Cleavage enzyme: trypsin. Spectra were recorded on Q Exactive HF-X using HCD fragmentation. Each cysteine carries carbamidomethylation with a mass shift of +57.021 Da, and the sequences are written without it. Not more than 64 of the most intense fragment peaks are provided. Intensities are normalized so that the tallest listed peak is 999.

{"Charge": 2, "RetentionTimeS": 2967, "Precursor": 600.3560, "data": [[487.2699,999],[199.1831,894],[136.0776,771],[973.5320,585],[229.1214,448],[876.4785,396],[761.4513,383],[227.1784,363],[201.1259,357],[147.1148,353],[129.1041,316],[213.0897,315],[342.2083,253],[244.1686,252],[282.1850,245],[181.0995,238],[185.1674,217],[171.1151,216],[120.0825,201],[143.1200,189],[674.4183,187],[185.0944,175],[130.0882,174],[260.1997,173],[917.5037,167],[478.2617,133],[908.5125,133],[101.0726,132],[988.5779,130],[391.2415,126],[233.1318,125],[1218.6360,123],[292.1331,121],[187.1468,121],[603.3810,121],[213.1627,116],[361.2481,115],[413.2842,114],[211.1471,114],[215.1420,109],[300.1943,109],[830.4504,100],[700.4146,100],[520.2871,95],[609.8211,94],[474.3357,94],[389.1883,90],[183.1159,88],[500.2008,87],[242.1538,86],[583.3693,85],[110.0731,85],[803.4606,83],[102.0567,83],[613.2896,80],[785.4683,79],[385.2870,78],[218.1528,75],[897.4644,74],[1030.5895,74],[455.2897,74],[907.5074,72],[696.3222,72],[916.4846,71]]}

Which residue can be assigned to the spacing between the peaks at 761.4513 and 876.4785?
The distance between the peaks is 115.0272, which fits the residue mass of aspartate (D), 115.0269.

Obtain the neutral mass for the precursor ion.
First m/z − 1.00728, then × 2: 1198.697 Da.

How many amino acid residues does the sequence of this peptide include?
The peptide is 11 residues long.

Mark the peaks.
ion	m/z
y1	147.11
y2	260.20
y3	361.25
y4	474.34
y5	603.38
y6	674.42
y7	761.45
y8	876.48
y9	973.53
y9(2+)	487.27
b2	227.18
y1-18	129.10
y1-17	130.09
y9-18(2+)	478.26
a2	199.18
int(PDSAEL)	613.29
E immonium	102.06

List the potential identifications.
LLPDSAELTLK [99%]

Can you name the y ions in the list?
y1, y2, y3, y4, y5, y6, y7, y8 and y9.